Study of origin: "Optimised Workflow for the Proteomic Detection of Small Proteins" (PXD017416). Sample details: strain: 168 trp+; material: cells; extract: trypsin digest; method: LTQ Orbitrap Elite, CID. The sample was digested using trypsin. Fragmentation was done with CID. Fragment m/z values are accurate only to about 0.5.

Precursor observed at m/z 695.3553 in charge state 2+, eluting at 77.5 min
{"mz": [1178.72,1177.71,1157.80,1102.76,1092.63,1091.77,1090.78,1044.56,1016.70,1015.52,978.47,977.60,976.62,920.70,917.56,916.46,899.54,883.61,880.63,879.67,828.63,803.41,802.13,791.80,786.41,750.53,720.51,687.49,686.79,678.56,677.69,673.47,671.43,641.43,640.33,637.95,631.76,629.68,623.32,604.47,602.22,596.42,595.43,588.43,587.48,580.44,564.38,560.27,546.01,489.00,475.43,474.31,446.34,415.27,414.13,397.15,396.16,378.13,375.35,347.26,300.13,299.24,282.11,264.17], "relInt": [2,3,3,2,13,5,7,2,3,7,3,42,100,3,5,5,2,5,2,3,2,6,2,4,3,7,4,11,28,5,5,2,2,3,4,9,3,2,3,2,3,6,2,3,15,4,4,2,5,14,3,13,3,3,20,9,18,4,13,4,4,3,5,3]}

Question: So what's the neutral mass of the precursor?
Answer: Neutral mass: 1388.696 Da; formula: (m/z − 1.00728) × 2.

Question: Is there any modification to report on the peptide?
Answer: No, there is none to report.

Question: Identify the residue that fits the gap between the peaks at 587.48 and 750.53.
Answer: Gap of 163.05 observed, consistent with residue mass 163.06 for tyrosine (Y).

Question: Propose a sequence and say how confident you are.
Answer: DPSNPEYIVTVR (prob. 0.99)

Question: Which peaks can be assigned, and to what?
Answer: 282.11 = b3-H2O+ | 300.13 = b3+ | 375.35 = y3+ | 396.16 = b4-H2O+ | 414.13 = b4+ | 415.27 = b4+ isotope | 474.31 = y4+ | 475.43 = y4+ isotope | 489.00 = y8++ | 546.01 = y9++ | 587.48 = y5+ | 588.43 = y5+ isotope | 623.32 = b6-NH3+ | 637.95 = y11++ | 640.33 = b6+ | 750.53 = y6+ | 786.41 = b7-NH3+ | 803.41 = b7+ | 879.67 = y7+ | 899.54 = b8-NH3+ | 916.46 = b8+ | 976.62 = y8+ | 977.60 = y8+ isotope | 1015.52 = b9+ | 1016.70 = b9+ isotope | 1090.78 = y9+ | 1091.77 = y9+ isotope | 1177.71 = y10+ | 1178.72 = y10+ isotope

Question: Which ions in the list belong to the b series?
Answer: b3, b4, b6, b7, b8 and b9.

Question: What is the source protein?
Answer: Transcriptional regulatory protein YvrH (yvrH, P94504), residues 211 to 222.

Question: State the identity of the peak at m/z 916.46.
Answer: Assignment for m/z 916.46: b8+, i.e. the first 8 residues (DPSNPEYI), charge 1+.

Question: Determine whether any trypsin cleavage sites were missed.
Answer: No missed cleavages.